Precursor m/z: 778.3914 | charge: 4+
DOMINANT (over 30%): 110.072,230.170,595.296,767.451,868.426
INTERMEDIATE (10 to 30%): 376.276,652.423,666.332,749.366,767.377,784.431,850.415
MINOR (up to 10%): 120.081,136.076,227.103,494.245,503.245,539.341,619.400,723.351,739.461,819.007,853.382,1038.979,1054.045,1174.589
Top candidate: [TMT6plex]-SYDATTHFETTC[Carbamidomethyl]DDIK[TMT6plex]DIYK[TMT6plex] (0.99)
Modified residues: a TMT 6/10/11-plex tag on the N-terminus, carbamidomethylation on C12, a TMT 6/10/11-plex tag on K16 and a TMT 6/10/11-plex tag on K20; Chemical formula: C129[13C]12H215N28[15N]3O45S; Calculated monoisotopic mass: 3109.5523 Da; Mass error: -5.1 ppm; Cleavages seen: 10 of 19; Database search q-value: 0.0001; Stretches of unproven order: S1-D3, F8-D14, I15-K16
Ion assignments: 110.072 (imm(H)); 120.081 (imm(F)); 136.076 (imm(Y)); 230.170 (cleaved tag); 376.276 (y1); 494.245 (b7-H2O(2+)); 503.245 (b7(2+)); 539.341 (y2); 595.296 (b3); 619.400 (y6(2+)); 652.423 (y3); 666.332 (b4); 749.366 (b5-H2O); 767.377 (b5); 767.451 (y4); 850.415 (b6-H2O); 868.426 (b6)

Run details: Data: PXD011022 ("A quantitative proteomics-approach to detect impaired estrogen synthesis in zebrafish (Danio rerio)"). In terms of species, the sample is from Danio rerio. Sample conditions: material: liver; time: 21 days exposure. Protease: trypsin. What were the spectra measured on? Q Exactive.